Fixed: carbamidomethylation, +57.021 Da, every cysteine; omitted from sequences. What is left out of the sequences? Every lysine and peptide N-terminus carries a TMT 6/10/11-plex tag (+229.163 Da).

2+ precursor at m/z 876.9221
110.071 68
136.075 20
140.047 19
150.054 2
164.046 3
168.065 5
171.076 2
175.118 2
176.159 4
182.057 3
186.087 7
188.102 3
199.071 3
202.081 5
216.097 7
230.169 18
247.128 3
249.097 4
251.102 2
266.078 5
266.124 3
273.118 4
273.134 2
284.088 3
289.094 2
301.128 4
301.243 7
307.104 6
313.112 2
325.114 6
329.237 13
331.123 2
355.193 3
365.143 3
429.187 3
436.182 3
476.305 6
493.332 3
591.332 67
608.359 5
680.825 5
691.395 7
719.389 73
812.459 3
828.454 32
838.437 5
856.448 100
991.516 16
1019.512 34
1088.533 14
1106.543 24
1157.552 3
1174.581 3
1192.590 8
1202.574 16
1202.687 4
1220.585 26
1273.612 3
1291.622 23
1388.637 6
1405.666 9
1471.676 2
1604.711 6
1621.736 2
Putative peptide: VFDQHYSNANTDI
Confidence: near certain, 99%
PTMs: only the fixed ones
Chemical formula: C74[13C]4H114N19[15N]O26
Monoisotopic mass: 1751.8318 Da
Bonds covered: 12 of 12
Taxon: Nematostella vectensis
Precursor neutral mass: 1751.830 Da
Peak annotations:
  110.071 imm H
  136.075 imm Y
  186.087 internal NA
  188.102 internal NT-CO
  202.081 internal SN
  216.097 internal NT
  230.169 whole tag
  247.128 y2
  251.102 internal YS
  266.124 internal QH
  273.118 internal SNA
  273.134 internal HY-CO
  301.128 internal HY
  301.243 a1
  313.112 internal NTD-H2O
  329.237 b1
  331.123 internal NTD
  365.143 internal YSN
  429.187 internal QHY
  436.182 internal YSNA
  476.305 b2
  591.332 b3
  691.395 a4
  719.389 b4
  828.454 a5
  838.437 b5-H2O
  856.448 b5
  991.516 a6
  1019.512 b6
  1088.533 b7-H2O
  1106.543 b7
  1192.590 a8
  1202.574 b8-H2O
  1220.585 b8
  1273.612 b9-H2O
  1291.622 b9
  1388.637 b10-NH3
  1405.666 b10
  1604.711 b12-NH3
  1621.736 b12

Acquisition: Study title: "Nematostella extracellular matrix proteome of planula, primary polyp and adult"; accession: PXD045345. Organism(s): Nematostella vectensis. Experimental condition: material: decellularized mesoglea (extracellular matrix). The peptides result from digestion with trypsin. Spectra from Q Exactive.